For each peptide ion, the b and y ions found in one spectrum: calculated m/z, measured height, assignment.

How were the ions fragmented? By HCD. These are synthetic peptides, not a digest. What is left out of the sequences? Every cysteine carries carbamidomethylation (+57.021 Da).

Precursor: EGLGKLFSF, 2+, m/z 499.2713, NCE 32
166.0863 100 = y1 | 187.0713 14 = b2 | 253.1183 59 = y2 |
300.1554 1 = b3 | 400.1867 4 = y3 | 598.3559 4 = b6 |
641.3657 6 = y5 | 698.3872 40 = y6 | 745.4243 5 = b7 |
811.4713 4 = y7 | 832.4564 4 = b8 | 868.4927 3 = y8

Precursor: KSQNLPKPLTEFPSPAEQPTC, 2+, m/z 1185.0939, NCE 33
179.0485 23 = y1 | 216.1343 1 = b2 | 280.0962 32 = y2 |
344.1928 2 = b3 | 377.1489 100 = y3 | 458.2358 2 = b4 |
505.2075 11 = y4 | 571.3198 25 = b5 | 668.3726 3 = b6 |
692.3852 2 = b12^2 | 740.9116 1 = b13^2 | 796.4676 17 = b7 |
802.3400 19 = y7 | 868.4725 4 = b16^2 | 889.3720 2 = y8 |
893.5203 2 = b8 | 932.9938 8 = b17^2 | 986.4247 11 = y9 |
997.0231 15 = b18^2 | 1006.6044 5 = b9 | 1045.5494 1 = b19^2 |
1096.0734 3 = b20^2 | 1107.6521 3 = b10 | 1133.4932 4 = y10 |
1236.6947 6 = b11 | 1383.7631 11 = b12 | 1567.8479 2 = b14

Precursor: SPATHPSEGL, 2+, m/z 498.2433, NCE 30
132.1019 49 = y1 | 185.0921 43 = b2 | 189.1234 41 = y2 |
256.1292 9 = b3 | 404.1852 8 = b8^2 | 432.6960 11 = b9^2 |
454.7273 100 = y9^2 | 494.2358 28 = b5 | 502.2508 79 = y5 |
639.3097 13 = y6 | 678.3206 8 = b7 | 740.3574 17 = y7 |
807.3632 21 = b8 | 811.3945 60 = y8 | 864.3846 26 = b9 |
908.4472 12 = y9

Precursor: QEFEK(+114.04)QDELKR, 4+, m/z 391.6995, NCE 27
175.1190 50 = y1 | 208.6526 80 = y3^2 | 258.1085 13 = b2 |
273.1739 27 = y4^2 | 303.2139 63 = y2 | 330.6874 76 = y5^2 |
344.1928 18 = y7^3 | 387.2070 15 = y8^3 | 394.7167 100 = y6^2 |
416.2980 65 = y3 | 436.2299 50 = y9^3 | 479.2440 9 = y10^3 |
515.7856 56 = y7^2 | 534.2195 7 = b4 | 545.3406 43 = y4 |
580.3069 27 = y8^2 | 653.8411 10 = y9^2 | 660.3675 68 = y5 |
788.4261 34 = y6

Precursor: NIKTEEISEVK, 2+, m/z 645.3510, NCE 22
147.1128 20 = y1 | 228.1343 34 = b2 | 246.1812 28 = y2 |
356.2292 5 = b3 | 457.2769 6 = b4 | 462.2558 8 = y4 |
522.7640 6 = b9^2 | 531.7875 100 = y9^2 | 572.2982 5 = b10^2 |
575.3399 9 = y5 | 588.3295 18 = y10^2 | 704.3825 7 = y6 |
715.3621 8 = b6 | 828.4462 5 = b7 | 833.4251 7 = y7 |
934.4728 50 = y8 | 1044.5208 18 = b9 | 1062.5677 49 = y9 |
1143.5892 13 = b10

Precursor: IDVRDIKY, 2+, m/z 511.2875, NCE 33
182.0812 44 = y1 | 229.1183 14 = b2 | 300.1610 4 = b5^2 |
310.1761 26 = y2 | 397.2320 48 = y6^2 | 420.7505 6 = b7^2 |
423.2602 12 = y3 | 454.7455 5 = y7^2 | 484.2878 30 = b4 |
599.3148 100 = b5 | 694.3882 4 = y5 | 712.3988 40 = b6 |
793.4567 14 = y6 | 840.4938 22 = b7 | 908.4836 24 = y7

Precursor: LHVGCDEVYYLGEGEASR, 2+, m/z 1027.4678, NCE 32
175.1190 6 = y1 | 251.1503 100 = b2 | 262.1510 2 = y2 |
333.1881 7 = y3 | 350.2187 42 = b3 | 407.2401 4 = b4 |
462.2307 1 = y4 | 519.2521 14 = y5 | 567.2708 3 = b5 |
648.2947 3 = y6 | 682.2977 7 = b6 | 705.3162 21 = y7 |
811.3403 9 = b7 | 818.4003 15 = y8 | 902.3964 1 = y16^2 |
910.4088 11 = b8 | 970.9258 36 = y17^2 | 981.4636 21 = y9 |
1073.4720 7 = b9 | 1144.5270 32 = y10 | 1236.5354 7 = b10 |
1243.5953 13 = y11 | 1349.6195 5 = b11 | 1372.6379 19 = y12 |
1487.6649 12 = y13 | 1535.6835 1 = b13 | 1647.6956 10 = y14 |
1704.7170 64 = y15 | 1803.7854 59 = y16